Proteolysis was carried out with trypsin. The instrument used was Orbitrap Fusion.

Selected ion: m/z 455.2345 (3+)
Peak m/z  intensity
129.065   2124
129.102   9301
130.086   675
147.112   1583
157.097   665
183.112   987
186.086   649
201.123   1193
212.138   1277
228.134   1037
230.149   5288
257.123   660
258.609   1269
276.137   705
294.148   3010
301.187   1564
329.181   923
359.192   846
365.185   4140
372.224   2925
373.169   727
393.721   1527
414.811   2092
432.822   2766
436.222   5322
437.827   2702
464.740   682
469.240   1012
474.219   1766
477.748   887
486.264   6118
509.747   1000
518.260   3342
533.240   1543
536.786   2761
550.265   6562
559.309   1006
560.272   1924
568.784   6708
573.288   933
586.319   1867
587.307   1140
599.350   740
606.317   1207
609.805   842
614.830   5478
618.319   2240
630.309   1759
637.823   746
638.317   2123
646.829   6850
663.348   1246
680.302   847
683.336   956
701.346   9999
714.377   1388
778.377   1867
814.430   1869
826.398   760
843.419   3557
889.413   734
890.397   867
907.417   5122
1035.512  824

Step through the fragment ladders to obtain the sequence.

The precursor ion at m/z 455.2345 carries charge 3+, so its neutral mass is 1362.682 Da.

From a start of water plus a proton (19.018), the y ions read from the C-terminal end:
y1 147.112: +128.094 = K
y2 294.148: +147.036 = M(+15.99)
y3 365.185: +71.037 = A
y4 436.222: +71.037 = A
y5 550.265: +114.043 = N
y6 663.348: +113.083 = L/I
y7 778.377: +115.029 = D
y8 907.417: +129.040 = E
y9 1035.512: +128.095 = K
From the last y ion to the whole peptide (MH+): 328.18 = an unassigned stretch

b series from the N-terminal end, starting value H+ (1.007):
b(n) 129.065: +128.058 = a gap that fits Q, or A + G (order open)
b(n) 228.134: +99.069 = V
b(n) 329.181: +101.047 = T
b(n) 586.319: +257.138 = a gap that fits E + K, or R + T (order open)
b(n) 701.346: +115.027 = D
b(n) 814.430: +113.084 = L/I

Partial sequence: [128.058]VTKEDLNAAM(+15.99)K. Each L may be isoleucine.

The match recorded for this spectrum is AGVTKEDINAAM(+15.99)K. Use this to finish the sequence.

- AG: calculated 128.059, observed 128.058
The whole peptide comes to 1362.681 Da, against 1362.682 measured.

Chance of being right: 99%
Peak identities:
- 147.112: y(1)
- 294.148: y(2)
- 365.185: y(3)
- 436.222: y(4)
- 550.265: y(5)
- 663.348: y(6)
- 778.377: y(7)
- 907.417: y(8)
- 1035.512: y(9)
- 518.260: y(9)++
- 568.784: y(10)++
- 618.319: y(11)++
- 646.829: y(12)++
- 129.065: b(2)
- 228.134: b(3)
- 329.181: b(4)
- 586.319: b(6)
- 701.346: b(7)
- 814.430: b(8)
- 464.740: b(9)++
- 129.102: y(1)-H2O
- 130.086: y(1)-NH3
- 230.149: y(2)-CH4SO
- 276.137: y(2)-H2O
- 372.224: y(4)-CH4SO
- 486.264: y(5)-CH4SO
- 533.240: y(5)-NH3
- 599.350: y(6)-CH4SO
- 714.377: y(7)-CH4SO
- 843.419: y(8)-CH4SO
- 889.413: y(8)-H2O
- 890.397: y(8)-NH3
- 509.747: y(9)-NH3++
- 536.786: y(10)-CH4SO++
- 560.272: y(10)-NH3++
- 609.805: y(11)-NH3++
- 614.830: y(12)-CH4SO++
- 637.823: y(12)-H2O++
- 638.317: y(12)-NH3++
- 683.336: b(7)-H2O
- 301.187: a(4)
- 157.097: int. GV
- 183.112: int. VT-H2O
- 186.086: int. NA
- 201.123: int. VT
- 257.123: int. NAA
- 359.192: int. TKE
- 373.169: int. KED
- 474.219: int. TKED